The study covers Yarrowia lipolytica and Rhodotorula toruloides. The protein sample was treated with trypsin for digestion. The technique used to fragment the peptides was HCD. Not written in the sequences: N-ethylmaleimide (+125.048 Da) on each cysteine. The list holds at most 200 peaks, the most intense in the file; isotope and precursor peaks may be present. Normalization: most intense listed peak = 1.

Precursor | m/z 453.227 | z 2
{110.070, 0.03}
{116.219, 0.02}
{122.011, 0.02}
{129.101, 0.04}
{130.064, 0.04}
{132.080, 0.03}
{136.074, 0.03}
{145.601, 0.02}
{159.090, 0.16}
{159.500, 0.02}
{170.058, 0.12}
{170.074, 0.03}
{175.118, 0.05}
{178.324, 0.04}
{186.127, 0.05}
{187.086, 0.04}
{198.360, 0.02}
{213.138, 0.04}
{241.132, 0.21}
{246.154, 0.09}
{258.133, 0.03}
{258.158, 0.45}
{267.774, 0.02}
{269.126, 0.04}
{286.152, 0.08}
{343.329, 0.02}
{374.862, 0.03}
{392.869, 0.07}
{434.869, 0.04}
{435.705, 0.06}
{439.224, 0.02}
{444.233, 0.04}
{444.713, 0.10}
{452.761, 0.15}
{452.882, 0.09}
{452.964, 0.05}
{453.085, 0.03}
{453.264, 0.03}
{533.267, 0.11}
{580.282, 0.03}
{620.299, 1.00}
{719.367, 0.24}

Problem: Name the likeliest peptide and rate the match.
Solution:
  WVSSAEAR (high, 99%)

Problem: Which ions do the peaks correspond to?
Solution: 175.118 y1+ | 246.154 y2+ | 533.267 y5+ | 620.299 y6+ | 719.367 y7+ | 286.152 b2+ | 258.133 y5-H2O++ | 258.158 a2+ | 444.713 prec-NH3++ | 159.090 imm(W)

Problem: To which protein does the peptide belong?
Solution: RHTO0S22e00430g1_1 (RHTO0S_22e00430g, A0A061BG58, Rhodotorula toruloides), residues 200 to 207 (shared; other genes: 2).